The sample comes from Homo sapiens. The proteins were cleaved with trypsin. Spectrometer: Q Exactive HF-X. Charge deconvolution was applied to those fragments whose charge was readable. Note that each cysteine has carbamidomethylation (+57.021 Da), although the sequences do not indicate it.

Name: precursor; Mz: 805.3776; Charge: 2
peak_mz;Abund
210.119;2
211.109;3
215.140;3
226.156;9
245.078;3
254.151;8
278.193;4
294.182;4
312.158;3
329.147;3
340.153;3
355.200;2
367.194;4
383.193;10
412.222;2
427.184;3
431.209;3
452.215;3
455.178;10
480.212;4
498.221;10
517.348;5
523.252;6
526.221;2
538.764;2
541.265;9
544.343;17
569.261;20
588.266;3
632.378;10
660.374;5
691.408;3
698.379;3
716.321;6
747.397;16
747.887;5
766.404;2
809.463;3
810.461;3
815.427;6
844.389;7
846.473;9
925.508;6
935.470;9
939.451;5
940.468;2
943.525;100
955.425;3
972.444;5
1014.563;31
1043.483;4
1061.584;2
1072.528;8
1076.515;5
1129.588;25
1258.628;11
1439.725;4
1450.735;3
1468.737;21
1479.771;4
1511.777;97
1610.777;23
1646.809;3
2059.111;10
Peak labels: 517.35 [y4], 632.38 [y5], 747.40 [y6], 846.47 [y7], 943.53 [y8], 1014.56 [y9], 1129.59 [y10], 1258.63 [y11], 925.51 [y8-H2O], 254.15 [b3-H3PO4], 383.19 [b4-H3PO4], 498.22 [b5-H3PO4], 569.26 [b6-H3PO4], 215.14 [internal-LT], 245.08 [internal-ED], 312.16 [internal-PVD], 427.18 [internal-PVDD]
ID: AS(ph)LEDAPVDDLTRK
Match probability: 0.99
Chemical formula: C64H109N18O28P
Calculated monoisotopic mass: 1608.7396 Da
Precursor mass error: +0.6 ppm
Bond coverage: 8 of 13
Protein: Zinc finger CCCH-type antiviral protein 1 (ZC3HAV1, Q7Z2W4)